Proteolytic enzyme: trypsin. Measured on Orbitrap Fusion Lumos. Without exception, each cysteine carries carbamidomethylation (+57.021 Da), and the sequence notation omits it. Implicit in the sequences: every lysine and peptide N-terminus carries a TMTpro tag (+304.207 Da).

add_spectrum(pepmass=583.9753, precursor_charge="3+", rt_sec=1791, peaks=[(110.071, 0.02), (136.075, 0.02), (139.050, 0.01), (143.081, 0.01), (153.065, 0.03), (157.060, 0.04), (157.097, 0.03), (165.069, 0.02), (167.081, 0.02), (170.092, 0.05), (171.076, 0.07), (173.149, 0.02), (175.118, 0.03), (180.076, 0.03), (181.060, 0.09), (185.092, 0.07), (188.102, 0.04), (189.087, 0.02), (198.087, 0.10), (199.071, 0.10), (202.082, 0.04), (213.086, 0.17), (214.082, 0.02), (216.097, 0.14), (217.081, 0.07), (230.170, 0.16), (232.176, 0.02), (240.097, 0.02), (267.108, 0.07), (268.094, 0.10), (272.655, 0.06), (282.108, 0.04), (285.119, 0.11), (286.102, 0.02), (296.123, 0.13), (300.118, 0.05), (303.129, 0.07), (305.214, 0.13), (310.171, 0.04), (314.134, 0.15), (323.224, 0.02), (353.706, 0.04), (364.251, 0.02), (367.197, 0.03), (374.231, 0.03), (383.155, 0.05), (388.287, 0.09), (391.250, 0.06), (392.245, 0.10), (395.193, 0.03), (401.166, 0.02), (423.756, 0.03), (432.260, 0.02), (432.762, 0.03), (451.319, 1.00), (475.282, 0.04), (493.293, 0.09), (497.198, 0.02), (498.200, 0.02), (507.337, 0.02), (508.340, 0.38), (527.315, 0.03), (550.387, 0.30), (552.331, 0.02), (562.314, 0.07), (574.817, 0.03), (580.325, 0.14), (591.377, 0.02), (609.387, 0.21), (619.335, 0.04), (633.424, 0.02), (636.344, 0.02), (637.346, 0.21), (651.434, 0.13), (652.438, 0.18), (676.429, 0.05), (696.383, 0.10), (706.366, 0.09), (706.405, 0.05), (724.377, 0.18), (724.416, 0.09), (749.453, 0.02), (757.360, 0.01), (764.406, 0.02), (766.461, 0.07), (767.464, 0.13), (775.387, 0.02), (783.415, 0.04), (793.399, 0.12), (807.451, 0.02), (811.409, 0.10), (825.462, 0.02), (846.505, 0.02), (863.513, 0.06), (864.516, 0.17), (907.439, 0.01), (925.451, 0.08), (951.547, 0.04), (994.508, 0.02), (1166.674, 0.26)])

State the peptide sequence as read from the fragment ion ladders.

The neutral mass is 1748.904 Da for the 3+ precursor at m/z 583.9753.

y-ion series, C-terminus onward, starting at 19.018 (water plus a proton):
y1 451.319: +432.301 = K(+304.21)
y2 508.340: +57.021 = G
y3 609.387: +101.047 = T
y4 724.416: +115.029 = D
y5 825.462: +101.046 = T
Last y ion to MH+: 924.45 = a stretch of undetermined residues

b series, N-terminal end first, starting from the mass of a proton (1.007):
b1 392.245: +391.238 = S with the terminal +304.21
b2 493.293: +101.048 = T
b3 580.325: +87.032 = S
b4 637.346: +57.021 = G
b5 724.377: +87.031 = S
b6 811.409: +87.032 = S
b7 925.451: +114.042 = N

Calculated mass 1748.904 Da; matched peptide STSGSSNTDTGK.

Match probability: 99%
Assignments:
ion	m/z
TS-H2O internal	171.08
NT-CO internal	188.10
TS internal	189.09
NT-H2O internal	198.09
TD-H2O internal	199.07
SN internal	202.08
NT internal	216.10
TD internal	217.08
SNT-H2O internal	285.12
SNT internal	303.13
cleaved tag	305.21
y4-H2O 2+	353.71
a1	364.25
b1	392.25
y1	451.32
b2-H2O	475.28
b2	493.29
y2	508.34
a3	552.33
b3-H2O	562.31
b3	580.33
y3-H2O	591.38
y3	609.39
b4-H2O	619.34
b4	637.35
a5	696.38
b5-H2O	706.37
y4-H2O	706.41
b5	724.38
y4	724.42
a6	783.42
b6-H2O	793.40
y5-H2O	807.45
b6	811.41
y5	825.46
b7-H2O	907.44
b7	925.45